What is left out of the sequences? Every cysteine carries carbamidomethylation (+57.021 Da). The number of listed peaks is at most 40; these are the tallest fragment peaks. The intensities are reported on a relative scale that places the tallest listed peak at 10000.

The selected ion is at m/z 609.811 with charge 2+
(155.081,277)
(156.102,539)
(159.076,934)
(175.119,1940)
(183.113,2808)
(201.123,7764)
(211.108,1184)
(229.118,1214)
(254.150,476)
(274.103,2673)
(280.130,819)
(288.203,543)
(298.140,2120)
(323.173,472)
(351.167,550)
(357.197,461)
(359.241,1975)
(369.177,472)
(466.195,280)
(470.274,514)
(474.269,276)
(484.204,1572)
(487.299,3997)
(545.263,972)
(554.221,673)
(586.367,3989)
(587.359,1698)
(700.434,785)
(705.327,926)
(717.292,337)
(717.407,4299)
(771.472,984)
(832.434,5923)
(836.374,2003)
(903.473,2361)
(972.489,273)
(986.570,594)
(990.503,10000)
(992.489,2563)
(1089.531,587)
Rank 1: EVSADMVQALR
Confidence: very strong
Mods: none
Calculated monoisotopic mass: 1217.6074 Da
Share of listed intensity explained: 74%
Bonds covered: 9 of 10
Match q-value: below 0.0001
From protein: Selenide, water dikinase (selD, Q6MK42)
Stretches of unproven order: E1-V2
Fragment matches: 175.119 [y1] | 288.203 [y2] | 359.241 [y3] | 487.299 [y4] | 586.367 [y5] | 717.407 [y6] | 832.434 [y7] | 903.473 [y8] | 990.503 [y9] | 229.118 [b2] | 470.274 [y4-NH3] | 972.489 [y9-H2O] | 211.108 [b2-H2O] | 298.140 [b3-H2O] | 369.177 [b4-H2O] | 484.204 [b5-H2O] | 201.123 [a2] | 159.076 [internal SA] | 274.103 [internal SAD]

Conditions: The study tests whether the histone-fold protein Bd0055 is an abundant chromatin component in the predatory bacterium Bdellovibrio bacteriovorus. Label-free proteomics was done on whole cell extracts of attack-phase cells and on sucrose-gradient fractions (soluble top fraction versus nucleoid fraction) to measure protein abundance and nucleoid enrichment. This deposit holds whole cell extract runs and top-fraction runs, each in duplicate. Conditions of this sample: organism: Bdellovibrio bacteriovorus; material: cells; extract: whole cell extract; method: Q Exactive, HCD, 120 min gradient. Peptides were generated by digestion with trypsin. Tandem mass spectra were obtained by HCD.